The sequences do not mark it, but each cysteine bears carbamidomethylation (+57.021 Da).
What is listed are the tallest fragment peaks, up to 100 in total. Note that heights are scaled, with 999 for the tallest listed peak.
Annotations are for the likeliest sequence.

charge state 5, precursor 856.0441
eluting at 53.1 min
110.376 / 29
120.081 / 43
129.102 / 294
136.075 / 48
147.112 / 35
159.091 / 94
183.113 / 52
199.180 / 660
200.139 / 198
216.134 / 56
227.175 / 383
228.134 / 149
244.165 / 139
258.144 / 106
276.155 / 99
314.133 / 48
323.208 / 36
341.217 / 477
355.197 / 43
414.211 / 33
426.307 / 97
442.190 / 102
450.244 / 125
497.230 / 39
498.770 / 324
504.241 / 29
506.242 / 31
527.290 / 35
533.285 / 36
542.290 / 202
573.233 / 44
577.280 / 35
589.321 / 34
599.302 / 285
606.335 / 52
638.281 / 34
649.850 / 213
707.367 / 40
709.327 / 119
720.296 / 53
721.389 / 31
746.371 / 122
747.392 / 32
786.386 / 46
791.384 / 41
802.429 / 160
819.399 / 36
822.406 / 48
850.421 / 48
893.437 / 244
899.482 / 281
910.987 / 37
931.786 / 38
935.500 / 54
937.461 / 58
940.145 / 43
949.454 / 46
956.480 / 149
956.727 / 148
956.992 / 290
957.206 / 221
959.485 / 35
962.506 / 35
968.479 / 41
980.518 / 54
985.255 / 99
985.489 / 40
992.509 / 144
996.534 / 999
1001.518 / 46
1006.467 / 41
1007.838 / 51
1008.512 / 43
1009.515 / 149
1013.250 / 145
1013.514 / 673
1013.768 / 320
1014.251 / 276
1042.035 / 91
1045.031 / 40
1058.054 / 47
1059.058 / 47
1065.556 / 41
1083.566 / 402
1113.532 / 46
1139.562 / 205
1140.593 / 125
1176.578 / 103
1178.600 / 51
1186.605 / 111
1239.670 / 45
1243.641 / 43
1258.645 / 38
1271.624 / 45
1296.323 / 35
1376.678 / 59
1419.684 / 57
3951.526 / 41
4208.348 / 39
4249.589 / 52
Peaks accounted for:
147.112	y1+
276.155	y2+
506.242	y4+
577.280	y5+
802.429	y7+
899.482	y8+
450.244	y8++
996.534	y9+
498.770	y9++
1083.566	y10+
542.290	y10++
606.335	y11++
649.850	y12++
707.367	y13++
937.461	y17++
1001.518	y18++
1058.054	y19++
227.175	b2+
341.217	b3+
527.290	b8++
129.102	y1-H2O+
258.144	y2-H2O+
1065.556	y10-H2O+
533.285	y10-H2O++
992.509	y18-H2O++
323.208	b3-H2O+
1008.512	b17-H2O++
199.180	a2+
200.139	internal KA
216.134	internal SK
228.134	internal LN
414.211	internal NIW
120.081	imm F
136.075	imm Y
159.091	imm W
Ranked matches:
* LLNIWQERSVYGGEFIQQLKLSMEDSKSPPPKATEEK (99%)
PTMs: none | Chemical formula: C191H303N49O60S | Calculated mass: 4275.1886 Da | Explained intensity: 50% | Bonds covered: 17 of 36 | Protein match: Regulation of nuclear pre-mRNA domain-containing protein 1B (RPRD1B, Q9NQG5) | Species: Homo sapiens | Measured neutral mass: 4275.184 Da | Order not shown by the fragments: I4-R8, S9-Q18, L21-E24, P31-K32, T34-E35
Probably mixed in: PTDQMFVFFPEEPK (2+), giving y2+ 244.165, b3+ 314.133, b4+ 442.190, b5+ 573.233, y5+ 599.302, b6+ 720.296, y6+ 746.371, y7+ 893.437

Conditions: The sample was sourced from Homo sapiens. The proteins were cleaved with trypsin. Ion dissociation was performed by HCD.